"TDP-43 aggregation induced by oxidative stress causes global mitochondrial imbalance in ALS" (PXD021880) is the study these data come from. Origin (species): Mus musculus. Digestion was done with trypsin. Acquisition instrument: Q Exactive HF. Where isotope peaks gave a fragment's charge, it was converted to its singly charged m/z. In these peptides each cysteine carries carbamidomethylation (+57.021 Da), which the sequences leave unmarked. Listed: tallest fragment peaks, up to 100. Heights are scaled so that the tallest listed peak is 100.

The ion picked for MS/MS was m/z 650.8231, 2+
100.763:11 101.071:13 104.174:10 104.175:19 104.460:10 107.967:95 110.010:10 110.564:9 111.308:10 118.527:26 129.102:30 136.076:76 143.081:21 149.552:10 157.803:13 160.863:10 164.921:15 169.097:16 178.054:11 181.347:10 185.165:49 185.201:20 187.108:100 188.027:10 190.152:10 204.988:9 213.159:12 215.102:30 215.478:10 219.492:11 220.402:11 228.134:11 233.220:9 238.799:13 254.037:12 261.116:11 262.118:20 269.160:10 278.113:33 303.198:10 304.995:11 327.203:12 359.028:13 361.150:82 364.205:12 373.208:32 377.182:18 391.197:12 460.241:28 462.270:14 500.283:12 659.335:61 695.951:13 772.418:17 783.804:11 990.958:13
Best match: DVQDAIAQSPEK
Est. probability: 90%
Modified residues: none
Precursor mass error: +0.8 ppm
Explained intensity: 26%
Cleavages seen: 5 of 11
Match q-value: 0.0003
Peak identities: 187.108 = a2 | 659.335 = y6 | 373.208 = y3 | 129.102 = y1-H2O | 215.102 = b2 | 460.241 = y4 | 772.418 = y7 | 101.071 = imm Q